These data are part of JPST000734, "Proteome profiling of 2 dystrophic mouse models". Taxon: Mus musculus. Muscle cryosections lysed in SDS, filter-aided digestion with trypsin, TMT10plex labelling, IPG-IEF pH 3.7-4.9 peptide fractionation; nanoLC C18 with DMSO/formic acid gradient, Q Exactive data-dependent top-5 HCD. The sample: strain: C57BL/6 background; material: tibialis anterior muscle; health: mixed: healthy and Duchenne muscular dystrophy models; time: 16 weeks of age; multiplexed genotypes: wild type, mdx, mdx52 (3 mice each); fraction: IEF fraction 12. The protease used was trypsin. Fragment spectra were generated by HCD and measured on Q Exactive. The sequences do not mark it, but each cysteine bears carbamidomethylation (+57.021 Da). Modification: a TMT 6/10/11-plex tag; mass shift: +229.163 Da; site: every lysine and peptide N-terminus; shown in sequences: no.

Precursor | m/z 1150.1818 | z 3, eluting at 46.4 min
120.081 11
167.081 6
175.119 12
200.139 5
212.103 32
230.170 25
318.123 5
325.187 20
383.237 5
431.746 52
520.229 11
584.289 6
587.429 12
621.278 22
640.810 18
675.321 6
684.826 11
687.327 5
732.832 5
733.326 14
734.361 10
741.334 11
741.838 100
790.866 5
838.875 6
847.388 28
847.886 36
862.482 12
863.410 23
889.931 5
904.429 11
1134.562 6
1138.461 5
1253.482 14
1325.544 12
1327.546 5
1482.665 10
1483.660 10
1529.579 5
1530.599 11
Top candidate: KCDCSGNSDPNLIFEDCDEITGQCR (confidence 0.99)
Mods: only the fixed ones; Calculated monoisotopic mass: 3447.5205 Da; Mass error: +0.9 ppm; Matched intensity: 82%; Source protein: Laminin subunit alpha-4 (Lama4, P97927); Protein positions: 186-210; Protein's organism: Mus musculus; Neutral mass: 3447.524 Da
What each peak is: 175.119 [y1], 520.229 [y4], 621.278 [y5], 734.361 [y6], 863.410 [y7], 1138.461 [y9], 1253.482 [y10], 587.429 [b1], 862.482 [b3], 431.746 [b3^2+], 640.810 [b7^2+], 1482.665 [b9], 741.838 [b9^2+], 847.388 [b11^2+], 318.123 [y2-17], 675.321 [b8-18^2+], 732.832 [b9-18^2+], 733.326 [b9-17^2+], 838.875 [b11-17^2+], 212.103 [internal PN], 325.187 [internal PNL], 120.081 [F immonium], 230.170 [whole tag], 847.886 [b11^2+ 13C], 1483.660 [b9 13C]